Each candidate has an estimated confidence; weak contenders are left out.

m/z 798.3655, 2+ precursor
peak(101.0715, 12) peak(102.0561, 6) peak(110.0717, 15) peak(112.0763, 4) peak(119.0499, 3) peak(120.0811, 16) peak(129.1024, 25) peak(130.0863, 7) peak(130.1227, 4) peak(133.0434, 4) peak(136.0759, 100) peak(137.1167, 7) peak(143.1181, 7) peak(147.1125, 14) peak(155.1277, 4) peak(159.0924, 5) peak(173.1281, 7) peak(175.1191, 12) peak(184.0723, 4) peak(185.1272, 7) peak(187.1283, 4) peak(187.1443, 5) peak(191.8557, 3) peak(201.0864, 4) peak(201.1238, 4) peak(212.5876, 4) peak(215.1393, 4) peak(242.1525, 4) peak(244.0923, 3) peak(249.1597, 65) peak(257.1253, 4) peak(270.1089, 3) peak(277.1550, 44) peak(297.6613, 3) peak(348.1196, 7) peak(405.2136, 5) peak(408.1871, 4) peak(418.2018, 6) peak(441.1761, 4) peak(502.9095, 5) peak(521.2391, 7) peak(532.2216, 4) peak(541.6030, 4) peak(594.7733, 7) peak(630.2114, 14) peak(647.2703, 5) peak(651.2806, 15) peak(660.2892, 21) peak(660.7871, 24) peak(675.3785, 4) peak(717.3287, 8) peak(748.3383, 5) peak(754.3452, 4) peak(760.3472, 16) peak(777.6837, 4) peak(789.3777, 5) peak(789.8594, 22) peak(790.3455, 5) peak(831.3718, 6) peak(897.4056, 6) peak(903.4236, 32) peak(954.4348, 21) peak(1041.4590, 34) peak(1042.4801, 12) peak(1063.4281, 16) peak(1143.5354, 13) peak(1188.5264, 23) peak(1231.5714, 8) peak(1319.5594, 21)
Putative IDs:
* YIMFSGHLNDNER | 99%
Modified residues: none
Calculated mass: 1594.7198 Da
Error: -2.1 ppm
Share of listed intensity explained: 60%
Bonds covered: 9 of 12
Neutral mass: 1594.716 Da
Residues the ladder does not order: Y1-I2, N9-D10, N11-E12
Explained peaks: immonium H (110.0717); immonium F (120.0811); immonium Y (136.0759); y1 (175.1191); int(NE) (244.0923); a2 (249.1597); b2 (277.1550); b3 (408.1871); y3 (418.2018); y9²⁺ (521.2391); y10²⁺ (594.7733); y5 (647.2703); y11-H2O²⁺ (651.2806); y11²⁺ (660.2892); y11²⁺+i (660.7871); y6 (760.3472); parent-NH3²⁺ (789.8594); y7 (897.4056); y8 (954.4348); y9 (1041.4590); y10 (1188.5264); y11 (1319.5594)

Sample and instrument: The sample under study is from Homo sapiens. Acquired with HCD fragmentation.